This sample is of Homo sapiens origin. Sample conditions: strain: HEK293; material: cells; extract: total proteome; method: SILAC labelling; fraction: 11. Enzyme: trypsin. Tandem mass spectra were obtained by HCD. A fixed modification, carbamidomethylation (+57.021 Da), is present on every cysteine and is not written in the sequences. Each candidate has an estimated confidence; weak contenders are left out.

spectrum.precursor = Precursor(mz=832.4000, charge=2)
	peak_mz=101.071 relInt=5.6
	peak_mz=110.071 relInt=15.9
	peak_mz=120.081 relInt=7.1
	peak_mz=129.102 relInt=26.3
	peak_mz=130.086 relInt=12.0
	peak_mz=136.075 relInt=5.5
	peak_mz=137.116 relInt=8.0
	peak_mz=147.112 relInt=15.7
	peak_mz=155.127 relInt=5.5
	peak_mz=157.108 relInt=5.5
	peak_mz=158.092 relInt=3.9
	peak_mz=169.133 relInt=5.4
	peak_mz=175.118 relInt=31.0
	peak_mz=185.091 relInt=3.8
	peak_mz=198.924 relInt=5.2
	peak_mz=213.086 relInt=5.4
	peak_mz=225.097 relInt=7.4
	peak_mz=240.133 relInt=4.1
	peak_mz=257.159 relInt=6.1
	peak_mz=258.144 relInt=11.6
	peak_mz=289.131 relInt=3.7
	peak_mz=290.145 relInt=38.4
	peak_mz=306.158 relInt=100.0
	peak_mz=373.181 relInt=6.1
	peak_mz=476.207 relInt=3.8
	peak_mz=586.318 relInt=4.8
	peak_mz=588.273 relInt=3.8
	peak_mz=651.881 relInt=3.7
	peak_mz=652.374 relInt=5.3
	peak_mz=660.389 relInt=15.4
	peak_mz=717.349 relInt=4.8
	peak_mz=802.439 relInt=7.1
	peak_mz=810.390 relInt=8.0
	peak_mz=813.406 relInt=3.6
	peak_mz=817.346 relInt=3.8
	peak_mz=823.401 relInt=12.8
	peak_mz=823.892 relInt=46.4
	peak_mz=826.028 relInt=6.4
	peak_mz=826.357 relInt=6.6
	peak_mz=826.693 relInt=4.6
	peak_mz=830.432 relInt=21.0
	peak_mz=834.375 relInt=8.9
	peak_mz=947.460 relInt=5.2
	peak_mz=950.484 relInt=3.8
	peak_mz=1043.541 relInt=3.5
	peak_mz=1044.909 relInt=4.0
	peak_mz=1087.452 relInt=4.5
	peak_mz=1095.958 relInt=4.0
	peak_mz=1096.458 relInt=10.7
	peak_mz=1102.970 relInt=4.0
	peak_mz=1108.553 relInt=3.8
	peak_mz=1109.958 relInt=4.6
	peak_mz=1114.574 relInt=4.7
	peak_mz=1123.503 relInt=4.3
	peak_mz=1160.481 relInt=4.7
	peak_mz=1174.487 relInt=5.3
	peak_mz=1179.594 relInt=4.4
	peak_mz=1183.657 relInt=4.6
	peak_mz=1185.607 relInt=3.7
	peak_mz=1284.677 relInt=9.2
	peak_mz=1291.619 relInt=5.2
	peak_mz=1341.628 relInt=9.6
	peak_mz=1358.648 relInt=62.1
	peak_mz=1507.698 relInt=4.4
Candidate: RSESSGILPNTTDMR
How sure: probable, 90%
Error: -8.5 ppm
Bonds covered: 6 of 14
From protein: A-kinase anchor protein 1, mitochondrial (AKAP1, Q92667)
Species: Homo sapiens
Annotation: y1-18 at 157.108, y1-17 at 158.092, y1 at 175.118, int SGI-18 at 240.133, int SGI at 258.144, y2-17 at 289.131, y2 at 306.158, b3 at 373.181, b7 at 717.349, a8 at 802.439, b8-17 at 813.406, y7-17 at 817.346, p-18(2+) at 823.401, p-17(2+) at 823.892, b8 at 830.432, y7 at 834.375, y8 at 947.460, y12 at 1291.619, b13-17 at 1341.628, b13 at 1358.648, y14 at 1507.698